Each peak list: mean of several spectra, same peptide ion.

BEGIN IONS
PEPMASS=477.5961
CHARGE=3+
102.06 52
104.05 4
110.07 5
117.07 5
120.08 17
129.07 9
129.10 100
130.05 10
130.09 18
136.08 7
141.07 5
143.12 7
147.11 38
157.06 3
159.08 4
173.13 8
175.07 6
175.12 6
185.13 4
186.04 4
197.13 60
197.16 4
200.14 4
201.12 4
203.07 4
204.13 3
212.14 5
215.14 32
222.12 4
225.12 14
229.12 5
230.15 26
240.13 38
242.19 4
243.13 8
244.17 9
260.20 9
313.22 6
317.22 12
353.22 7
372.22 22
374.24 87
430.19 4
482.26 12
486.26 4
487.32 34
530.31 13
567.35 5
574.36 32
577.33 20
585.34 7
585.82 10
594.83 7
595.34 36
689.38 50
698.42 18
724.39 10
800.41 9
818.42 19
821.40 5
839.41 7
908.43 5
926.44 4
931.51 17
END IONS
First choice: ELEKLEN[Deamidated]SLGGIK
Confidence: 99%
Modifications: deamidation on N7; Chemical formula: C62H107N15O23; Calculated mass: 1429.7664 Da; Bonds covered: 11 of 12; Protein: Small ribosomal subunit protein uS2 (rpsB, P0A7V0); Organism: Escherichia coli; Residues the ladder does not order: E1-L2
Peak assignments:
* 102.06 = a1
* 129.10 = y1-H2O
* 130.09 = y1-NH3
* 147.11 = y1
* 173.13 = int SL-CO
* 175.07 = int N[Deamidated]S-CO
* 201.12 = int SL
* 203.07 = int N[Deamidated]S
* 215.14 = a2
* 225.12 = b2-H2O
* 242.19 = y2-H2O
* 243.13 = b2
* 244.17 = y5²⁺
* 260.20 = y2
* 317.22 = y3
* 374.24 = y4
* 482.26 = b4-H2O
* 486.26 = int KLEN[Deamidated]
* 487.32 = y5
* 530.31 = y10²⁺
* 574.36 = y6
* 585.82 = y11-H2O²⁺
* 594.83 = y11²⁺
* 595.34 = b5-H2O
* 689.38 = y7
* 724.39 = b6-H2O
* 800.41 = y8-H2O
* 818.42 = y8
* 839.41 = b7-H2O
* 926.44 = b8-H2O
* 931.51 = y9

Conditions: The sample derives from Escherichia coli. The experiment used HCD for fragmentation.